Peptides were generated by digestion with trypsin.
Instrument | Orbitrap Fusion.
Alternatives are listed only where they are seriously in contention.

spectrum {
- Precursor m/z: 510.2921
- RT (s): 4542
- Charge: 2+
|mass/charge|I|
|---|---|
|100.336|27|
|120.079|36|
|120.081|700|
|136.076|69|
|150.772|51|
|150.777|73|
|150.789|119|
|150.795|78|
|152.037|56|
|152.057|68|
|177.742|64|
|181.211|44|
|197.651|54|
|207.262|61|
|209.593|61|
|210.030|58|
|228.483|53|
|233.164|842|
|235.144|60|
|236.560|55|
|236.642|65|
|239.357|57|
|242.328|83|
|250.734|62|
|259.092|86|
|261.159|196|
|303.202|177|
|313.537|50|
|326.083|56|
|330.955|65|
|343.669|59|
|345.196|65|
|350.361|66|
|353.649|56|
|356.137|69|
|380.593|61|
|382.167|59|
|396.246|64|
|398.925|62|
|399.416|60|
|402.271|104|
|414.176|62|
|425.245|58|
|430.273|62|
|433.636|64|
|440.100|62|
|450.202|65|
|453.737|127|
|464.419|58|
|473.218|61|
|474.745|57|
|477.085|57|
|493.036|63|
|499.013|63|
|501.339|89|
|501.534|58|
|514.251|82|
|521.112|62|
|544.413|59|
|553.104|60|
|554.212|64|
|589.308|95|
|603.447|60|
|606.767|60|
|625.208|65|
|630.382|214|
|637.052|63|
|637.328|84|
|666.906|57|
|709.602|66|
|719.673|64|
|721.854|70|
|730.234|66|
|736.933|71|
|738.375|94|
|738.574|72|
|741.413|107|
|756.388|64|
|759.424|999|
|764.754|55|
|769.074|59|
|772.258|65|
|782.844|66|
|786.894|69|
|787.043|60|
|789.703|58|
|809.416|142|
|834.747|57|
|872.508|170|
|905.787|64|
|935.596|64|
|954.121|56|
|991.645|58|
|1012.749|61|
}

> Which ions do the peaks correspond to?
ion	m/z
immonium F	120.081
a2	233.164
EE internal	259.092
b2	261.159
y3	303.202
y4	402.271
y5	501.339
y6	630.382
y7-H2O	741.413
b7-H2O	756.388
y7	759.424
y8	872.508

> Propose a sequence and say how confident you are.
FLEEVVGVK
P(correct): 99%